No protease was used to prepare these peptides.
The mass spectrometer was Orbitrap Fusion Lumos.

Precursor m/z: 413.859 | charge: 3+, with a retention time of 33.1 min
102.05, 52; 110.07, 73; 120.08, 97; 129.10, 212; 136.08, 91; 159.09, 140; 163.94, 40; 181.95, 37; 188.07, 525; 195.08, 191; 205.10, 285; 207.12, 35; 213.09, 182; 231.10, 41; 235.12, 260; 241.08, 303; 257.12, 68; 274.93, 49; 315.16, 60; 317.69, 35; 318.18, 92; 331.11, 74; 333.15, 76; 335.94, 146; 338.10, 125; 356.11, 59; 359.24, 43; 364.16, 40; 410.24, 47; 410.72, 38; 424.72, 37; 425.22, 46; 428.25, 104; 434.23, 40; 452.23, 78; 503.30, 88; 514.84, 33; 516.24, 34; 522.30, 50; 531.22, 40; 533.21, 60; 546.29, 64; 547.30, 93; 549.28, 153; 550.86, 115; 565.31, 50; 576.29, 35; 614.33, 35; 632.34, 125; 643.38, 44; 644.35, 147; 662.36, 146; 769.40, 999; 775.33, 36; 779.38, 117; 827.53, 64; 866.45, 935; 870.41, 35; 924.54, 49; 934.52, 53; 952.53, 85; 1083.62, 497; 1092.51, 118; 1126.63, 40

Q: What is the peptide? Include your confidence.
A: EEDPHEGKIW (confidence 99%)

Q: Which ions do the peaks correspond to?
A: 205.10 -> y1, 318.18 -> y2, 503.30 -> y4, 632.34 -> y5, 769.40 -> y6, 866.45 -> y7, 614.33 -> y5-H2O, 424.72 -> y7-H2O²⁺, 1092.51 -> y9-H2O, 241.08 -> b2-H2O, 356.11 -> b3-H2O, 102.05 -> a1, 231.10 -> a2, 207.12 -> internal-PH-CO, 213.09 -> internal-DP, 235.12 -> internal-PH, 315.16 -> internal-EGK, 364.16 -> internal-PHE, 428.25 -> internal-EGKI, 452.23 -> internal-HEGK, 549.28 -> internal-PHEGK, 662.36 -> internal-PHEGKI, 110.07 -> Imm-H, 159.09 -> Imm-W

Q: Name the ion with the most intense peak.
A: m/z 769.40: y6, the last 6 residues (HEGKIW), charge 1+.

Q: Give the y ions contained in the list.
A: y1, y2, y4, y5, y6 and y7.

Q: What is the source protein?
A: Ras GTPase-activating protein 1 (RASA1, P20936), residues 342 to 351.